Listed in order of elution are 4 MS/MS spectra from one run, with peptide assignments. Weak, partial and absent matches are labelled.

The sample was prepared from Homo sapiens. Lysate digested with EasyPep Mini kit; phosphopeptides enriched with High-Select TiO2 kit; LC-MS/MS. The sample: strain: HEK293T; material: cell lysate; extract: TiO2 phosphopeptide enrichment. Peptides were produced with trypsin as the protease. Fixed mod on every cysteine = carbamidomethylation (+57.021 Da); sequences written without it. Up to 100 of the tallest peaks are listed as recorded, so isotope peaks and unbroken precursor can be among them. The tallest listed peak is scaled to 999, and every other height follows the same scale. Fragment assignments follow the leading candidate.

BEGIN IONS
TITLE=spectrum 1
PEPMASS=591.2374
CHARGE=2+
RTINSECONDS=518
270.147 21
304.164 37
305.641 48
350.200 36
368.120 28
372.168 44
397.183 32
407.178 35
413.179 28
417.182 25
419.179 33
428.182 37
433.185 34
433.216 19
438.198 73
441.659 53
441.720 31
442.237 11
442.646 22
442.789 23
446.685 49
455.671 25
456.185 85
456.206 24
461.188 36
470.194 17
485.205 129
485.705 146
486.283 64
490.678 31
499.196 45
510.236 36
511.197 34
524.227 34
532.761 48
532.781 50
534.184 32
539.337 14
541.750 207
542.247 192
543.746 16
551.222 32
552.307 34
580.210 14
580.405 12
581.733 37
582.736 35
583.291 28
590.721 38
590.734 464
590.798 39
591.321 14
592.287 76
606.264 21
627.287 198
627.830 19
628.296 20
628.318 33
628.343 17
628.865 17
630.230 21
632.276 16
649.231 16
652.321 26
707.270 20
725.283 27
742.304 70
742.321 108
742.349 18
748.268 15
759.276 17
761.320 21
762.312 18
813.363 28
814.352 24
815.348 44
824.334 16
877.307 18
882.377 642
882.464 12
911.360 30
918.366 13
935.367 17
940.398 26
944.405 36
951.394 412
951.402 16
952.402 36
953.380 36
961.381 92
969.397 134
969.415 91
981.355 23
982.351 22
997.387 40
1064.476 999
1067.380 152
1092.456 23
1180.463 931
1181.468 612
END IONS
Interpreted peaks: b(3)-H3PO4 = 270.147, b(3) = 368.120, y(3) = 413.179, y(4) = 470.194, y(10)-H3PO4 2+ = 485.705, y(8) = 814.352, y(9) = 981.355, y(9) iso1 = 982.351, precursor = 1181.468
Matches:
1) LSS(+79.97)MAAAGS(+79.97)VK, more likely than not
2) LS(+79.97)SMAAAGS(+79.97)VK, less likely
Same sequence; the site is what is uncertain.
From protein: BBSome complex assembly protein BBS10 (BBS10, Q8TAM1); Protein positions: 2-12; Precursor neutral mass: 1180.460 Da

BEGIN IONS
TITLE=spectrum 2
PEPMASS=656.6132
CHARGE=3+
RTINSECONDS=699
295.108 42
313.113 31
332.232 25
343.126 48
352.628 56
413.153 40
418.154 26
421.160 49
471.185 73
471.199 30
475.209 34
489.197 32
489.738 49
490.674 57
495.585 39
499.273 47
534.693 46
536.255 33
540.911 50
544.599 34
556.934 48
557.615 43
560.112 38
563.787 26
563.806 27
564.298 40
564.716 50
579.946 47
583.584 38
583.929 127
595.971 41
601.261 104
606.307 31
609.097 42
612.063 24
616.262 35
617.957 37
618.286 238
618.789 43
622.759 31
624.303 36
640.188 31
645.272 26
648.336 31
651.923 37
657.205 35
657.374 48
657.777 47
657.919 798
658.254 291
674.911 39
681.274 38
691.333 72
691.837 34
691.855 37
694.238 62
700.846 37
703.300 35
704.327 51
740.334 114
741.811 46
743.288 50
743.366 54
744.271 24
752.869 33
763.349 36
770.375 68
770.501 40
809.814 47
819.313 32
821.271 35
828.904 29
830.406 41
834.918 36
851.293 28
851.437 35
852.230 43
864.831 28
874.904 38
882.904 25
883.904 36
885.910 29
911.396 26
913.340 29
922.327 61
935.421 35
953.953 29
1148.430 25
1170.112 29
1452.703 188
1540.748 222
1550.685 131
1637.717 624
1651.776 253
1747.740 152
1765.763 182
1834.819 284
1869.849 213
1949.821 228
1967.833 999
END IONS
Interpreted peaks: b(3)-H2O = 313.113, y(3) = 332.232, b(4) = 418.154, b(5)-H2O = 471.185, b(5) = 489.197, y(9) 2+ = 499.273, y(10) 2+ = 563.787, y(13)-H3PO4 2+ = 691.333, y(13)-H3PO4 2+ iso1 = 691.837, y(13) 2+ = 740.334, b(8)-H3PO4 = 744.271, y(15)-H3PO4 2+ = 770.375, b(15)-H2O 2+ = 809.814, y(14)-H3PO4 = 1452.703, y(14) = 1550.685, y(15) = 1637.717, y(16)-H2O = 1747.740, y(16) = 1765.763, y(17)-H2O = 1834.819, precursor = 1967.833
Matches:
1) DSQSAS(+79.97)GEERPPEADGKK, highly likely
Error: -4.7 ppm; From protein: Protein PRRC2A (PRRC2A, P48634); Protein positions: 360-377; Precursor neutral mass: 1966.818 Da

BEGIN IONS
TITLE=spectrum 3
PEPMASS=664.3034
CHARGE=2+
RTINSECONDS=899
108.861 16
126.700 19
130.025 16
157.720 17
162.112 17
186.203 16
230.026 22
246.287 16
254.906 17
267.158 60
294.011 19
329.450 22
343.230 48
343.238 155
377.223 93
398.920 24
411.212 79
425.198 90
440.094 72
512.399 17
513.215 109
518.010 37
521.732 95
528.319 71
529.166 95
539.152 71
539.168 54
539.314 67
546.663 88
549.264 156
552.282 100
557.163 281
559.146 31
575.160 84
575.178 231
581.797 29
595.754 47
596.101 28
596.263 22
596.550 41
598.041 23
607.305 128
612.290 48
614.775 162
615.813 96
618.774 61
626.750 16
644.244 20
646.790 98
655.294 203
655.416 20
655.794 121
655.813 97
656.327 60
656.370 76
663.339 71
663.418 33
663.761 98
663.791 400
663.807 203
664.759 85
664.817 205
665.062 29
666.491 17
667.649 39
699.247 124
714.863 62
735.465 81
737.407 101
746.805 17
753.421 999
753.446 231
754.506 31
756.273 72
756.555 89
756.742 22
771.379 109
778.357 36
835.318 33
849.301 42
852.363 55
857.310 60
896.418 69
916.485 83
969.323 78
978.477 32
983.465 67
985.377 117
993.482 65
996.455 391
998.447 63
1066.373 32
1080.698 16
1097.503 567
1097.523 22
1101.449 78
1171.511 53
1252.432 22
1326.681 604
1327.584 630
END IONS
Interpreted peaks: y(3) = 343.230, y(7) 2+ = 377.223, y(5) = 528.319, y(9) 2+ = 549.264, b(4)-H2O = 557.163, b(4) = 575.178, precursor-H2O 2+ = 655.294, precursor-H2O 2+ iso1 = 655.794, y(6) = 656.370, y(7) = 753.421, b(7) = 857.310, b(8) = 985.377, y(8) = 996.455, y(9) = 1097.503
Matches:
1) TETY(+79.97)PQGQPVK, almost certain
Error: +4.9 ppm; From protein: S1 RNA-binding domain-containing protein 1 (SRBD1, Q8N5C6); Protein positions: 186-196; Precursor neutral mass: 1326.592 Da

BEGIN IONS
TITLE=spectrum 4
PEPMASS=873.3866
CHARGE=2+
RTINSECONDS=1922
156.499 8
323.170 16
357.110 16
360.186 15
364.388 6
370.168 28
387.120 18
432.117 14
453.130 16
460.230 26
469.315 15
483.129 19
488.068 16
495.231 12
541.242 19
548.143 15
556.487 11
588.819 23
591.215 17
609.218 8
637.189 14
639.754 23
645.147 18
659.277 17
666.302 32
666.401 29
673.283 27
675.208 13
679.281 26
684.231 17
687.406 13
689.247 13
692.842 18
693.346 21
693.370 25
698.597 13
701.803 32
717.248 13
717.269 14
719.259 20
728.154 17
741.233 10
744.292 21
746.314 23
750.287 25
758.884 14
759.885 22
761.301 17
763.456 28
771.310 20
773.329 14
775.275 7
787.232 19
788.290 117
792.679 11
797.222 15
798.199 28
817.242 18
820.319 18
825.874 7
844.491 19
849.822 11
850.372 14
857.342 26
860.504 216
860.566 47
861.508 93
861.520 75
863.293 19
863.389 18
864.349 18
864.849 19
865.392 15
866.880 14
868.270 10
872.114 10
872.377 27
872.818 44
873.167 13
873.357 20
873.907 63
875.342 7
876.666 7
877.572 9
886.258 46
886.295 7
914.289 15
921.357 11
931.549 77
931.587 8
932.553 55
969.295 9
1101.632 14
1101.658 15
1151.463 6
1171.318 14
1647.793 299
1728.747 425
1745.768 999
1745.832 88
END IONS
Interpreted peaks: b(4)-H3PO4 = 432.117, y(5) = 666.401, b(7)-H3PO4 = 717.248, y(6) = 763.456, b(8)-H3PO4 = 788.290, b(7)-H2O = 797.222, y(7) = 860.504, y(7) iso1 = 861.508, b(8)-H2O = 868.270, b(8) = 886.258, y(8) = 931.549, y(8) iso1 = 932.553, y(10) = 1101.658, precursor = 1745.768
Matches:
1) CSDS(+79.97)DGLAPPQHLIR, about even
2) CS(+79.97)DSDGLAPPQHLIR, less likely
Same sequence; the site is what is uncertain.
From protein: Cellular tumor antigen p53 (TP53, P04637); Protein positions: 182-196; Precursor neutral mass: 1744.759 Da